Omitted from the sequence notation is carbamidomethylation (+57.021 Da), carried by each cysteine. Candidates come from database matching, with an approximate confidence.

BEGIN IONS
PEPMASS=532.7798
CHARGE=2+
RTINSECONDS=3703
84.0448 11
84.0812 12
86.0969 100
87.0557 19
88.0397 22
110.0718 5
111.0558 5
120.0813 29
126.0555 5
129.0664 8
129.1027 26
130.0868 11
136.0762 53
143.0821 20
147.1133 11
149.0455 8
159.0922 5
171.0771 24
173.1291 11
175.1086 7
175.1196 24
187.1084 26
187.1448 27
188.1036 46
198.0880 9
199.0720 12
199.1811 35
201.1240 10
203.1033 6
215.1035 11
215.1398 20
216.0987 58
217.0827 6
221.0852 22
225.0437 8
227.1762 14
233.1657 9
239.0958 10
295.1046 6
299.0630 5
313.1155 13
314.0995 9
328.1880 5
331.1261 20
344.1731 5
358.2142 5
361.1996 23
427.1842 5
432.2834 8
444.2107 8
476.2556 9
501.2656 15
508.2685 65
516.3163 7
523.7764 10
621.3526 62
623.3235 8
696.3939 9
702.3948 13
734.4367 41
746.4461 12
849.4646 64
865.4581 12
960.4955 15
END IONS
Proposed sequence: NTDLLFWR (confidence 99%)
Modifications: none | Share of listed intensity explained: 59% | Bonds covered: 6 of 7
Matched peaks: 175.1196 is y1; 361.1996 is y2; 508.2685 is y3; 621.3526 is y4; 734.4367 is y5; 849.4646 is y6; 216.0987 is b2; 331.1261 is b3; 444.2107 is b4; 344.1731 is y2-17; 198.0880 is b2-18; 199.0720 is b2-17; 313.1155 is b3-18; 314.0995 is b3-17; 427.1842 is b4-17; 87.0557 is a1; 188.1036 is a2; 523.7764 is parent-18^2; 199.1811 is int LL-28; 217.0827 is int TD; 227.1762 is int LL; 86.0969 is imm(L/I); 88.0397 is imm(D); 120.0813 is imm(F); 159.0922 is imm(W)

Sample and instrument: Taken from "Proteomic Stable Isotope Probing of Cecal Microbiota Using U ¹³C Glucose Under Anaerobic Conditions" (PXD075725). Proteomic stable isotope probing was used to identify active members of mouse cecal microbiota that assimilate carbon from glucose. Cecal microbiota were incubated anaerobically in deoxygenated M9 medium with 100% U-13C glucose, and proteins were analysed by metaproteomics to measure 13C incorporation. The sample: organism: mouse cecal microbiota; treatment: 100% U-13C glucose labelling; medium: deoxygenated M9 medium with 0.3 g/L sodium thioglycolate; setting: anaerobic incubation. The digest was prepared with trypsin. Spectra were acquired by HCD fragmentation; the instrument was Orbitrap Fusion Lumos.